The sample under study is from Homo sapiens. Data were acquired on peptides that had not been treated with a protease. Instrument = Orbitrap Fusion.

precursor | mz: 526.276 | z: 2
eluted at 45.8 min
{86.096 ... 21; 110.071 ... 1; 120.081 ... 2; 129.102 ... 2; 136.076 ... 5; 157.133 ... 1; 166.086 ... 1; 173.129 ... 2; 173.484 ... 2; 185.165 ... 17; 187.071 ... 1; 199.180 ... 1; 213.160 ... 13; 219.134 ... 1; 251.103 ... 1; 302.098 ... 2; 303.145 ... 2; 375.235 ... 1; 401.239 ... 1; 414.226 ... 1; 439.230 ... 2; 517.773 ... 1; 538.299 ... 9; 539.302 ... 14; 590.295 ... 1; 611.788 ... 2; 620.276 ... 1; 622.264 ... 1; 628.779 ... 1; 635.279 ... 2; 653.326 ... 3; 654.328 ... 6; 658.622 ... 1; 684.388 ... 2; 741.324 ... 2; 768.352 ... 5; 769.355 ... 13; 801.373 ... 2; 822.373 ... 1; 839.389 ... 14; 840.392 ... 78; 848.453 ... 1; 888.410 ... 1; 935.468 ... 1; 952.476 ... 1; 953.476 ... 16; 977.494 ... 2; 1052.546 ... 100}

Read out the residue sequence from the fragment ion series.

At charge 2+, a precursor m/z of 526.276 gives a neutral mass of 1050.537 Da.

Reading the y ions from the C-terminus, with water plus a proton (19.018) as the start:
y2 219.134: +200.116 = possibly L/I + S, or T + V
y3 375.235: +156.101 = R
y4 538.299: +163.064 = Y
y5 653.326: +115.027 = D
y6 768.352: +115.026 = D
y7 839.389: +71.037 = A
y8 952.476: +113.087 = L/I
Final y -> MH+: 99.07 = V

Together the steps give VLADDYR<gap 200.116>, with each open stretch written as its mass. Mass does not tell L from I, so L stands for either.

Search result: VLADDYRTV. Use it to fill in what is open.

200.116: TV, 200.116 by calculation
Calculated mass 1050.535 Da; observed 1050.537 Da.

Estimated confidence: very strong
Explained peaks: 86.10 = imm L/I, 136.08 = imm Y, 185.17 = a2+, 213.16 = b2+, 219.13 = y2+, 302.10 = internal ADD, 375.24 = y3+, 538.30 = y4+, 653.33 = y5+, 768.35 = y6+, 839.39 = y7+, 952.48 = y8+